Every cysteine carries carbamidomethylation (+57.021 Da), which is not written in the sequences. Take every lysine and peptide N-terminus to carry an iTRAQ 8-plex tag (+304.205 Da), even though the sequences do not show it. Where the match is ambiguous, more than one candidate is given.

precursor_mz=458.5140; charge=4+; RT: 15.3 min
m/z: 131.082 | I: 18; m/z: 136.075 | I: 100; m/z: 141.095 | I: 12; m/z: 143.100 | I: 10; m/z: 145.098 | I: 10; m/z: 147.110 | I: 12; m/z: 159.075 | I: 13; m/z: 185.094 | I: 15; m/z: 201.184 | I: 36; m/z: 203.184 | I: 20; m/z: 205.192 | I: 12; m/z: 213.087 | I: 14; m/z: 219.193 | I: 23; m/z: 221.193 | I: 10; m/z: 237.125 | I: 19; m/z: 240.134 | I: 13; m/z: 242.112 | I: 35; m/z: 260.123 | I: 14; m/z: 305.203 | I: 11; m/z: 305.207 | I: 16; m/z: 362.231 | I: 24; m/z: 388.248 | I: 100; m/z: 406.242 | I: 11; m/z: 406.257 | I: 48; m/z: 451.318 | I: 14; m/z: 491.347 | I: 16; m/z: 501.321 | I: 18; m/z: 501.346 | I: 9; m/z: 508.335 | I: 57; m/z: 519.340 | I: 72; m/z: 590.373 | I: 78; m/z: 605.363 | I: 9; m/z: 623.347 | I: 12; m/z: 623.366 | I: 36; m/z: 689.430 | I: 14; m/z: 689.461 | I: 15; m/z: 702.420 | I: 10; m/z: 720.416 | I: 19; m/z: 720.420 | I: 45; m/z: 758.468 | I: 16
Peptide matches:
  TLAVSATYPDGK | 99%
Molecular formula: C68[13C]14H135N19[15N]2O25
Theoretical neutral mass: 1830.0348 Da
Error: -4.3 ppm
Backbone bonds with an ion: 8 of 11
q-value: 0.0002
Protein: Lectin (Ahy_B09g098987, A0A444XSL0)
Observed mass: 1830.027 Da
Explained peaks: 131.082 internal SA-CO | 136.075 Y immonium | 159.075 internal SA | 185.094 internal PD-CO | 213.087 internal PD | 242.112 internal SAT-H2O | 260.123 internal SAT | 305.207 intact tag | 406.257 b(1) | 451.318 y(1) | 491.347 a(2) | 501.346 b(2)-H2O | 508.335 y(2) | 519.340 b(2) | 590.373 b(3) | 605.363 y(3)-H2O | 623.366 y(3) | 689.461 b(4) | 702.420 y(4)-H2O | 720.420 y(4) | 758.468 b(5)-H2O

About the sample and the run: Sample: Arachis hypogaea. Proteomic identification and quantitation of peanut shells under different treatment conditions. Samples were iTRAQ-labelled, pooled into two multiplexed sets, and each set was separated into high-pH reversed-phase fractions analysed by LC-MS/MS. Sample details: run type: fraction series; material: shell; extract: high-pH reversed-phase peptide fraction; itraq channels: mixed treatment conditions. Enzyme used for proteolysis: trypsin. The measurements were made on TripleTOF 5600.